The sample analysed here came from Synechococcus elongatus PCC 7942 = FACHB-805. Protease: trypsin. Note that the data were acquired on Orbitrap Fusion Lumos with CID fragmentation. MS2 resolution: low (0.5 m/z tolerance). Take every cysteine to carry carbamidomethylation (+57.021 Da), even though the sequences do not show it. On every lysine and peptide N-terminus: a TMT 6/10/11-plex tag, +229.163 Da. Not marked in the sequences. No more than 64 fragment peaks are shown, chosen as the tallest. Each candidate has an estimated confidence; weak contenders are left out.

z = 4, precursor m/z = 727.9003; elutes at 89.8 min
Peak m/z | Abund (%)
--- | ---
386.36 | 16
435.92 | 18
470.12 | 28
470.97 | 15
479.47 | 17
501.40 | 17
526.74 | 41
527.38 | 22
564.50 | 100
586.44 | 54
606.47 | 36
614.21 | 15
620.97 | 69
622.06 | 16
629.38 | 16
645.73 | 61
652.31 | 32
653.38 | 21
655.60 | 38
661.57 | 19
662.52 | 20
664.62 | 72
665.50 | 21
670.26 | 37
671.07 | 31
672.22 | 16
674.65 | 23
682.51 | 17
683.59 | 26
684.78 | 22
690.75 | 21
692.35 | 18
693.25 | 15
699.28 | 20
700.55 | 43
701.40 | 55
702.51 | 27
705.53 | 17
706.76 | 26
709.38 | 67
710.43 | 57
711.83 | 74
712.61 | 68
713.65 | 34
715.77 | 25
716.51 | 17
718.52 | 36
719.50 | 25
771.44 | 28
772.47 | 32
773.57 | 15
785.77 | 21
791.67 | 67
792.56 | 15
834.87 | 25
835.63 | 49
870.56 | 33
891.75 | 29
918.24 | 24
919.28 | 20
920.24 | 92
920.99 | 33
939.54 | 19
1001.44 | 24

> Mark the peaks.
586.44 (y4), 701.40 (y5 +D), 772.47 (y6 +A), 1001.44 (y8 +TQ), 501.40 (y8++), 791.67 (y13++), 891.75 (y15++ +LS), 920.24 (y16++ +G), 629.38 (b4), 700.55 (b5 +A), 771.44 (b6 +A), 870.56 (b7 +V), 664.62 (b12++), 785.77 (b14++ +IE), 682.51 (b5-H2O), 655.60 (b12-H2O++), 702.51 (y5 13C), 773.57 (y6 13C)

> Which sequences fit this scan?
1. QTAVAAVSLGLSIEQPITQADPWQR	firm, 99%

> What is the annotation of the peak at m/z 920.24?
The peak at m/z 920.24 comes from y16++, that is, the last 16 residues (GLSIEQPITQADPWQR), charge 2+.

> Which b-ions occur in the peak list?
b4, b5, b6, b7, b12 and b14.

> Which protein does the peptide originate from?
Probable septum site-determining protein MinC (minC, Q31LN8), residues 131 to 155 (not unique: other genes encoding it, 1).

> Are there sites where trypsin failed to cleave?
Missed sites: 0.